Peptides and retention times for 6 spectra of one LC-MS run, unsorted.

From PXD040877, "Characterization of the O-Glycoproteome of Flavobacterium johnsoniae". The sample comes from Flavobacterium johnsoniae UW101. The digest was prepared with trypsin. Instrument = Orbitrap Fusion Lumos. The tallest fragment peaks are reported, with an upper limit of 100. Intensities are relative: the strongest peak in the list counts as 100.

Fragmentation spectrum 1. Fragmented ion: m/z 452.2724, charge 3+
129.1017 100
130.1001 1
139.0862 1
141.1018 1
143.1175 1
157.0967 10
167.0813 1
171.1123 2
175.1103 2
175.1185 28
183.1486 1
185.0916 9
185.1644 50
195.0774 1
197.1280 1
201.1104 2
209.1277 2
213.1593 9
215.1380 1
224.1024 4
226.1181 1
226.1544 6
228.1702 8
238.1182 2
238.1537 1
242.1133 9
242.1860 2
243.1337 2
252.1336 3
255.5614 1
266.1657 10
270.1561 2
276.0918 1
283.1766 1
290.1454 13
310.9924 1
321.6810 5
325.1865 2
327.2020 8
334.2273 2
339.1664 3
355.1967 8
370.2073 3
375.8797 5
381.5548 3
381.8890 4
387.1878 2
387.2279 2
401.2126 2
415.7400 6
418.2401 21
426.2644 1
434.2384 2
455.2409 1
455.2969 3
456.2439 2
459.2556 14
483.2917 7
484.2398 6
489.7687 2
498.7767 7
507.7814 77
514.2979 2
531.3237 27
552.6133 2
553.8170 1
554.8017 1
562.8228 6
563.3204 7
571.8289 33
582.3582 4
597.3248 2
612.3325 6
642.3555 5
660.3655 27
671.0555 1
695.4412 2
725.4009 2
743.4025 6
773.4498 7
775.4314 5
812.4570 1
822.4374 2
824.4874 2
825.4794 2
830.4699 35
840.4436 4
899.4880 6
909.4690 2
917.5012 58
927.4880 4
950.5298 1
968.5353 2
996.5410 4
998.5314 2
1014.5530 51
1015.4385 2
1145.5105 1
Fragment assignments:
175.1185	y1 +R
290.1454	y2 +D
418.2401	y3 +K
531.3237	y4 +L
266.1657	y4^2+
660.3655	y5 +E
773.4498	y6 +L
387.2279	y6^2+
830.4699	y7 +G
415.7400	y7^2+
917.5012	y8 +S
459.2556	y8^2+
1014.5530	y9 +P
507.7814	y9^2+
571.8289	y10^2+ +K
381.5548	y10^3+
213.1593	b2 +LV
582.3582	b6
695.4412	b7 +L
824.4874	b8 +E
401.2126	y3-NH3
201.1104	y3-NH3^2+
514.2979	y4-NH3
642.3555	y5-H2O
321.6810	y5-H2O^2+
812.4570	y7-H2O
899.4880	y8-H2O
996.5410	y9-H2O
498.7767	y9-H2O^2+
562.8228	y10-H2O^2+
563.3204	y10-NH3^2+
185.1644	a2
143.1175	internal GL-CO
157.0967	internal PS-CO
167.0813	internal PS-H2O
171.1123	internal GL
185.0916	internal PS
215.1380	internal LE-CO
224.1024	internal PSG-H2O
226.1544	internal KP
228.1702	internal VK
242.1133	internal PSG
242.1860	internal LK
243.1337	internal LE
355.1967	internal PSGL
370.2073	internal KPSG
387.1878	internal SGLE
484.2398	internal PSGLE
597.3248	internal PSGLEL
381.8890	y10^3+ iso1
Potential peptides:
  LVKPSGLELKDR	99%
Elution time: 25.8 minutes

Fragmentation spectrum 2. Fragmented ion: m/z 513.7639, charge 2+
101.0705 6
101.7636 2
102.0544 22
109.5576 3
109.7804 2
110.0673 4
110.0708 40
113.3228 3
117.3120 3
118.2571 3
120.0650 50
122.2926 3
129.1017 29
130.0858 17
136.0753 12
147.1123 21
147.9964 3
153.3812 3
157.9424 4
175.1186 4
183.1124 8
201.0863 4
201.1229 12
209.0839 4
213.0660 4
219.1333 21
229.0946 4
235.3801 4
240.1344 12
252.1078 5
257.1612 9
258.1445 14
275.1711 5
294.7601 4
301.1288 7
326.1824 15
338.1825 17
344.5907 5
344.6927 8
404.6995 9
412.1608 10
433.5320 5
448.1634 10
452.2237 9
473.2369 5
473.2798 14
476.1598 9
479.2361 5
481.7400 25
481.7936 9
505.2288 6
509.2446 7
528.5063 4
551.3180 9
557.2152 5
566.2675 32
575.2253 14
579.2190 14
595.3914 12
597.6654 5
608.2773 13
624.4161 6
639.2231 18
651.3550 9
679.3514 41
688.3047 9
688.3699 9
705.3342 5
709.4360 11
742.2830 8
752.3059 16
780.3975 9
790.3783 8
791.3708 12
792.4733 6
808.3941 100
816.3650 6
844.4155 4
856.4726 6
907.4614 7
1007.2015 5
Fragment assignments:
120.0650	y1 +T
219.1333	y2 +V
201.1229	b2 +SI
338.1825	b3 +H
452.2237	b4 +N
509.2446	b5 +G
566.2675	b6 +G
679.3514	b7 +I
808.3941	b8 +E
404.6995	b8^2+
907.4614	b9 +V
102.0544	y1-H2O
183.1124	b2-H2O
790.3783	b8-H2O
791.3708	b8-NH3
651.3550	a7
780.3975	a8
229.0946	internal NGG
252.1078	internal HN
110.0708	imm. H
Potential peptides:
  SIHNGGIEVT	99%
Elution time: 26.7 minutes

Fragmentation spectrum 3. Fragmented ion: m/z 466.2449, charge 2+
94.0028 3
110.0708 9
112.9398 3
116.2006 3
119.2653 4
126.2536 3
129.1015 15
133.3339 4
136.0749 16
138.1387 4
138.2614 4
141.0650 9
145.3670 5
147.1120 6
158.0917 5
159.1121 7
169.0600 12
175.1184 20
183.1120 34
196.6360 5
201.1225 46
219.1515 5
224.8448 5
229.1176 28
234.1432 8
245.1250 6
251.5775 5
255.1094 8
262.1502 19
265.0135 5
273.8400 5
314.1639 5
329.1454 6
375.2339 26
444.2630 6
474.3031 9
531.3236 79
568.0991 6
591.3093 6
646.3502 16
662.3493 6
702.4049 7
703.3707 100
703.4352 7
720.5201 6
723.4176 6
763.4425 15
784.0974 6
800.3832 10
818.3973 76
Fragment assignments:
175.1184	y1 +R
262.1502	y2 +S
375.2339	y3 +I
474.3031	y4 +V
531.3236	y5 +G
646.3502	y6 +D
703.3707	y7 +G
818.3973	y8 +D
229.1176	b2 +LD
158.0917	y1-NH3
245.1250	y2-NH3
800.3832	y8-H2O
201.1225	a2
329.1454	internal GDGV
Potential peptides:
  LDGDGVISR	99%
Elution time: 26.9 minutes

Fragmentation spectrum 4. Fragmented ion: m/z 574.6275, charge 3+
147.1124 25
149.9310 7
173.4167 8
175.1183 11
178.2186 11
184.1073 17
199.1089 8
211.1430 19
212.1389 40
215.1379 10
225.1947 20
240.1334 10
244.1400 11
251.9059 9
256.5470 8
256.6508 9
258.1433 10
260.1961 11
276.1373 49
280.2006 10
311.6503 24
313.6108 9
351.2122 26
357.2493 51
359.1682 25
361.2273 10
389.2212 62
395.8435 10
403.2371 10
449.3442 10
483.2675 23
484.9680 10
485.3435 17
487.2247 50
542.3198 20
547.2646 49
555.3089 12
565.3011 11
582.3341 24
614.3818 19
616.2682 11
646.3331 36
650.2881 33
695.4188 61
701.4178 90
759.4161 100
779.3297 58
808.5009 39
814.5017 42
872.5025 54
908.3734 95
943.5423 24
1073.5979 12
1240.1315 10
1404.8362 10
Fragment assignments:
147.1124	y1 +K
260.1961	y2 +L
357.2493	y3 +P
485.3435	y4 +K
614.3818	y5 +E
701.4178	y6 +S
351.2122	y6^2+
814.5017	y7 +I
943.5423	y8 +E
244.1400	b2 +SR
359.1682	b3 +N[Deamidated]
487.2247	b4 +Q
650.2881	b5 +Y
779.3297	b6 +E
908.3734	b7 +E
Potential peptides:
  SRN[Deamidated]QYEEISEKPLK	95%
Elution time: 25.1 minutes

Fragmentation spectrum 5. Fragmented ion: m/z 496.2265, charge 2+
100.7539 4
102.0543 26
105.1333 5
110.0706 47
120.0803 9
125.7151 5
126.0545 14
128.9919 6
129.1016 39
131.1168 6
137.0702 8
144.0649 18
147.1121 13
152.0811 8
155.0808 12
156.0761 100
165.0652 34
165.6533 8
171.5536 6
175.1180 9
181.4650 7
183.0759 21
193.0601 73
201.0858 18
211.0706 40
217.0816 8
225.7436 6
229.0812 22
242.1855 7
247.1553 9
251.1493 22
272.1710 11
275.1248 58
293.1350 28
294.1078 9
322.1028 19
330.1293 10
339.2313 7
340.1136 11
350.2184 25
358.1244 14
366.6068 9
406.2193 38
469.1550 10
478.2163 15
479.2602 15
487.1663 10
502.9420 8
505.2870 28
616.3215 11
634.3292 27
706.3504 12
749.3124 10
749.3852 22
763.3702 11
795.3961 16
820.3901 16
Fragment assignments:
156.0761	y1 +H
293.1350	y2 +H
406.2193	y3 +L
505.2870	y4 +V
634.3292	y5 +E
763.3702	y6 +E
820.3901	y7 +G
229.0812	b2 +[Acetyl]-EG
358.1244	b3 +E
487.1663	b4 +E
275.1248	y2-H2O
616.3215	y5-H2O
211.0706	b2-H2O
340.1136	b3-H2O
469.1550	b4-H2O
144.0649	a1
201.0858	a2
330.1293	a3
251.1493	internal LH
350.2184	internal VLH
479.2602	internal EVLH
102.0543	imm. E
110.0706	imm. H
Potential peptides:
  [Acetyl]-EGEEVLHH	85%
Elution time: 24.4 minutes

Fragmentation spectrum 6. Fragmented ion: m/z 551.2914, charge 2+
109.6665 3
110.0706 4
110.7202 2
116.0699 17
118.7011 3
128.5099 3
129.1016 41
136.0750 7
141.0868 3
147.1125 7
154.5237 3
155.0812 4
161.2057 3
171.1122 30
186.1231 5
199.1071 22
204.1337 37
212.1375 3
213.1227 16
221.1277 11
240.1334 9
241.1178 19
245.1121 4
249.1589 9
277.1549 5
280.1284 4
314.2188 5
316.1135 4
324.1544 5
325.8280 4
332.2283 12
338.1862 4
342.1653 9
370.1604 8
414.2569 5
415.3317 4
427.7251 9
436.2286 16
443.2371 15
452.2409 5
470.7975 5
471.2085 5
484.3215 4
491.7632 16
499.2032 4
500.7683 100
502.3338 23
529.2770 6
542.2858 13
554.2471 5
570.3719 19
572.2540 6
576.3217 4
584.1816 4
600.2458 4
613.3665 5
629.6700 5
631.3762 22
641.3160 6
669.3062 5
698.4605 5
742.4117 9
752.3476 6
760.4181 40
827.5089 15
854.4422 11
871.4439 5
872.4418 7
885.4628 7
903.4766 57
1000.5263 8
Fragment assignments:
147.1125	y1 +K
204.1337	y2 +G
332.2283	y3 +K
502.3338	y5 +GL
631.3762	y6 +E
760.4181	y7 +E
903.4766	y8 +E[Methyl]
452.2409	y8^2+
1000.5263	y9 +P
500.7683	y9^2+
199.1071	b2 +TP
342.1653	b3 +E[Methyl]
471.2085	b4 +E
600.2458	b5 +E
129.1016	y1-H2O
186.1231	y2-H2O
314.2188	y3-H2O
613.3665	y6-H2O
742.4117	y7-H2O
885.4628	y8-H2O
443.2371	y8-H2O^2+
491.7632	y9-H2O^2+
324.1544	b3-H2O
752.3476	b7-H2O
171.1122	a2
572.2540	a5
542.2858	prec-H2O^2+
213.1227	internal PE[Methyl]-CO
241.1178	internal PE[Methyl]
316.1135	internal EEG
370.1604	internal PE[Methyl]E
499.2032	internal PE[Methyl]EE
669.3062	internal PE[Methyl]EEGL
Potential peptides:
  TPE[Methyl]EEGLKGK	90%
Elution time: 20.9 minutes